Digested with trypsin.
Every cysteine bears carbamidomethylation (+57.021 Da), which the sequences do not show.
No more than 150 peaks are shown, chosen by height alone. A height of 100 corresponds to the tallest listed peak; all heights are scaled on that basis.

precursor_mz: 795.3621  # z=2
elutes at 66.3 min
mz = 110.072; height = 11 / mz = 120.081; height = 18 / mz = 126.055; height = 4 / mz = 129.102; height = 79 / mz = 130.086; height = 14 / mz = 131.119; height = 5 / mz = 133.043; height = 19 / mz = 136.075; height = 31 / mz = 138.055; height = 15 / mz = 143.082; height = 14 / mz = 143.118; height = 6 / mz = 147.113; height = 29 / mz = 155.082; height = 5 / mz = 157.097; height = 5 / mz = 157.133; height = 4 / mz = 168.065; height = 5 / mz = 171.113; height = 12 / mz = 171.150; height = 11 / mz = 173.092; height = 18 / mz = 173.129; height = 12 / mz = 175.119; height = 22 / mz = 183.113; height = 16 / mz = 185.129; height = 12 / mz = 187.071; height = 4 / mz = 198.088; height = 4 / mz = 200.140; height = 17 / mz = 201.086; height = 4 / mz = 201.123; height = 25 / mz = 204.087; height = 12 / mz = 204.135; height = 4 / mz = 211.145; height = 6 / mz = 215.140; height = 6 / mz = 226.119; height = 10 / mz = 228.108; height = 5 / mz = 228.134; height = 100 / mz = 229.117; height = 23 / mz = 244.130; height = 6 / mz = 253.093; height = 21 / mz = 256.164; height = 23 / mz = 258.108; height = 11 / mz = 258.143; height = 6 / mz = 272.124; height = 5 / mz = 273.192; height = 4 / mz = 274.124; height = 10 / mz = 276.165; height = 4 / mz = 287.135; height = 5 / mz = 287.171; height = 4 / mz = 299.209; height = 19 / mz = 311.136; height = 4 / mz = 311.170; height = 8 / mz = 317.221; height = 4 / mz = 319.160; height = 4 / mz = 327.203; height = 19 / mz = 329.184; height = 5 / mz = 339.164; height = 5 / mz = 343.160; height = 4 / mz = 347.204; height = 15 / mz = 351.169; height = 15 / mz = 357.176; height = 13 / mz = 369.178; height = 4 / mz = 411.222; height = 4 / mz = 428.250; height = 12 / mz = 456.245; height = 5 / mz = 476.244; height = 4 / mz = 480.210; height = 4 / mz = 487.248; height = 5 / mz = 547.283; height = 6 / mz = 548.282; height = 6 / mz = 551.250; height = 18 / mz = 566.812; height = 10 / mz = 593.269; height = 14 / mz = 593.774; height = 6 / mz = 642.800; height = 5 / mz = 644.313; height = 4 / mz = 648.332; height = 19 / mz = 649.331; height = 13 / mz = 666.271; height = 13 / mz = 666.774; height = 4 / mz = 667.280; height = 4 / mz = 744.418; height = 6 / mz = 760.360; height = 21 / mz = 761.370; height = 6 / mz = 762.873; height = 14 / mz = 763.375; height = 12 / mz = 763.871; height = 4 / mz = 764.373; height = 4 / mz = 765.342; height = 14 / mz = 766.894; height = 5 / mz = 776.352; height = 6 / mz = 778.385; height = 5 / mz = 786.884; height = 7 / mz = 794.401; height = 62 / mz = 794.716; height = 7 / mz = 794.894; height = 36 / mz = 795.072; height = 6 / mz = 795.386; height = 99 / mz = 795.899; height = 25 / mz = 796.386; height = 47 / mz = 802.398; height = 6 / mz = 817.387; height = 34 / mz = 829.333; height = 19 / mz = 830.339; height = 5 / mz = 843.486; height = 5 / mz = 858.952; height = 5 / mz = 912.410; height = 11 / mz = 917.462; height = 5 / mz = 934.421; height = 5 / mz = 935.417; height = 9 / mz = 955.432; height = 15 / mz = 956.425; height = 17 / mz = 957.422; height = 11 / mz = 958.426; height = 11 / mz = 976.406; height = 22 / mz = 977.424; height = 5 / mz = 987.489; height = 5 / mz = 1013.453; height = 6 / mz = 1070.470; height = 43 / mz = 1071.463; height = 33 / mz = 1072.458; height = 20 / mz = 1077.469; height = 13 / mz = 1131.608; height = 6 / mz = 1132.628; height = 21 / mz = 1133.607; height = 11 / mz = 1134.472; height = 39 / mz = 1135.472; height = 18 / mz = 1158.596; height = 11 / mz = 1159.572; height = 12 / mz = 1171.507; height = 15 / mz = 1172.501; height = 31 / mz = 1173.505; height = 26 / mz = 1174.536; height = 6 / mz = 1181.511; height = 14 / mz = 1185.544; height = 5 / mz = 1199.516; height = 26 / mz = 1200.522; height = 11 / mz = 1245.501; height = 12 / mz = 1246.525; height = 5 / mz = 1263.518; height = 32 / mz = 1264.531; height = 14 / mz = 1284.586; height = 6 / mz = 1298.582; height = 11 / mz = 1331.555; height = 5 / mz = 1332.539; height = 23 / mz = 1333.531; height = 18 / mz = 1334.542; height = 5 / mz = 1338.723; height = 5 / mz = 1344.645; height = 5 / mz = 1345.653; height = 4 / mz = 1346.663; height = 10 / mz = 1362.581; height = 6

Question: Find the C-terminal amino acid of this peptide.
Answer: That is lysine (K).

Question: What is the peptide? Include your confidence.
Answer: AGVVEGTFYDAEGM(ox)K
Conf.: 0.99

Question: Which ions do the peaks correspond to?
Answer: 147.113 [y1], 351.169 [y3], 480.210 [y4], 551.250 [y5], 666.271 [y6], 829.333 [y7], 976.406 [y8], 1077.469 [y9], 1134.472 [y10], 1263.518 [y11], 1362.581 [y12], 228.134 [b3], 327.203 [b4], 456.245 [b5], 129.102 [y1-H2O], 130.086 [y1-NH3], 287.171 [y3-CH4SO], 487.248 [y5-CH4SO], 765.342 [y7-CH4SO], 912.410 [y8-CH4SO], 1013.453 [y9-CH4SO], 1070.470 [y10-CH4SO], 1199.516 [y11-CH4SO], 1245.501 [y11-H2O], 1298.582 [y12-CH4SO], 200.140 [a3], 299.209 [a4], 428.250 [a5], 256.164 [internal GVV], 258.108 [internal AEG], 120.081 [immonium F], 136.075 [immonium Y], 667.280 [y6 isotope], 830.339 [y7 isotope], 1135.472 [y10 isotope], 1200.522 [y11-CH4SO isotope], 1264.531 [y11 isotope]

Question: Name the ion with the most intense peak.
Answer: m/z 228.134 is b3: the first 3 residues (AGV), charge 1+.

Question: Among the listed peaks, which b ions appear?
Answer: b3, b4 and b5.

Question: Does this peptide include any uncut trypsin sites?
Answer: None present.